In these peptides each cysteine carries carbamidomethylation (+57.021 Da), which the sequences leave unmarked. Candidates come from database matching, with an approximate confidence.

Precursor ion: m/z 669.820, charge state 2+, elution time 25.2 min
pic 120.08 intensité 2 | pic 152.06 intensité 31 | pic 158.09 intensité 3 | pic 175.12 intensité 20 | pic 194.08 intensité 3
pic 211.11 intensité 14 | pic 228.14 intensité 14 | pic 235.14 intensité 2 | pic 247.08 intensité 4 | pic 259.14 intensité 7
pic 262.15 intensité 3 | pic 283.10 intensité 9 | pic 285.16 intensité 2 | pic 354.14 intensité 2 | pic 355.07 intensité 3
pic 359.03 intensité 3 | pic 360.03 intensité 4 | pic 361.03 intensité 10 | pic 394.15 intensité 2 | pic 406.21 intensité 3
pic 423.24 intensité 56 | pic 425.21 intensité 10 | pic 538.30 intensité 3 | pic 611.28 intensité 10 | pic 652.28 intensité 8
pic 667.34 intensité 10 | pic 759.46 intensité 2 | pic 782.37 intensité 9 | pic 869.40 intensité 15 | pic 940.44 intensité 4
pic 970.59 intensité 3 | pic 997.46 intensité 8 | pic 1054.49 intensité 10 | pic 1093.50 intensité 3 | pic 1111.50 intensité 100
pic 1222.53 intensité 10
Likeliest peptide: VQGGGASDEIYSR
Confidence in the match: very high, 99%
Molecular formula: C55H87N17O22 | Monoisotopic mass: 1337.6212 Da | Share of listed intensity explained: 62% | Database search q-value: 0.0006 | Protein: Leu/Ile/Val-binding protein homolog 5 (BruAb2_1129, Q576D4) | Location: 132-144 | Taxon: Brucella abortus | Measured neutral mass: 1337.625 Da | Order not shown by the fragments: V1-Q2
Ion assignments: 175.12 (y1); 262.15 (y2); 425.21 (y3); 538.30 (y4); 667.34 (y5); 782.37 (y6); 869.40 (y7); 940.44 (y8); 997.46 (y9); 1054.49 (y10); 1111.50 (y11); 228.14 (b2); 285.16 (b3); 158.09 (y1-NH3); 1093.50 (y11-H2O); 1222.53 (y12-NH3); 611.28 (y12-H2O^2); 211.11 (b2-NH3)

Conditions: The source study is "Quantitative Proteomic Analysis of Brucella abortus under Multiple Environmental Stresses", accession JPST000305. This one is from Brucella abortus. The sample: strain: 104-M; material: cells. Protein cleavage by trypsin. Mass spectrometer: Q Exactive.